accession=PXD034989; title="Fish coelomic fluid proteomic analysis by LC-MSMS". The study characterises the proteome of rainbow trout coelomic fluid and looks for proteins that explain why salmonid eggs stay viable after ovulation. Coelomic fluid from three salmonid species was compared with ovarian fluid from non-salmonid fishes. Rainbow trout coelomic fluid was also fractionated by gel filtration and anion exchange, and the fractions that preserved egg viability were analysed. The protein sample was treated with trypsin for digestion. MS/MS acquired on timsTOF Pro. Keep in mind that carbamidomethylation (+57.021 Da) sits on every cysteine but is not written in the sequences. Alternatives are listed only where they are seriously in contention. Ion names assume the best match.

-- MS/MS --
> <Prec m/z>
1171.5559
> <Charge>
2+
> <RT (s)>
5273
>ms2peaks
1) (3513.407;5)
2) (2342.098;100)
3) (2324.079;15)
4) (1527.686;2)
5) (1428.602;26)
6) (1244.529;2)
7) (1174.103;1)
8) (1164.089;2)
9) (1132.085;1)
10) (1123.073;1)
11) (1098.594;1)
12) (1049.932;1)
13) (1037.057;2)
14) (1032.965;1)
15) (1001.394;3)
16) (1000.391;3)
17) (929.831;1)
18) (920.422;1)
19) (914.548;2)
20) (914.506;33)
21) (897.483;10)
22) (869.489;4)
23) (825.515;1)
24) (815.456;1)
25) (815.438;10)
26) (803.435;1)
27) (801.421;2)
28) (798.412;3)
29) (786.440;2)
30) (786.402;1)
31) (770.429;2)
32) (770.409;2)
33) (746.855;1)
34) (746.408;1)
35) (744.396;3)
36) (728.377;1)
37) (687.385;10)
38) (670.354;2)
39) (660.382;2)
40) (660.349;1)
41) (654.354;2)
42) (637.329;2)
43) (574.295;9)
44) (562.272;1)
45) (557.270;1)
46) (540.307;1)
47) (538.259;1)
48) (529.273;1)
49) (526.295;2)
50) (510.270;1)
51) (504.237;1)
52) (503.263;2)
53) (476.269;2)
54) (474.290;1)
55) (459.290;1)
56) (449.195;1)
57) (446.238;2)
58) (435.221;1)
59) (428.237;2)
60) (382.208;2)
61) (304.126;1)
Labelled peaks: y3 (449.195) | b4 (503.263) | b5-NH3 (557.270) | y4 (562.272) | b5 (574.295) | b6-NH3 (670.354) | b6 (687.385) | b7 (744.396) | b8-NH3 (798.412) | b8 (815.438) | b9-NH3 (897.483) | b9 (914.506) | y16++ (920.422) | y7 (1000.391) | y7 iso1 (1001.394) | y18-NH3++ (1032.965) | b11 (1098.594) | y9 (1244.529) | y11 (1428.602) | y12 (1527.686) | precursor (2342.098)
Proposed peptides:
1) FLQNALGAVPSPFDCYLCNR	0.95
Molecular formula: C104H156N28O30S2
Precursor error: -0.5 ppm
Bonds covered: 10 of 19
Observed mass: 2341.097 Da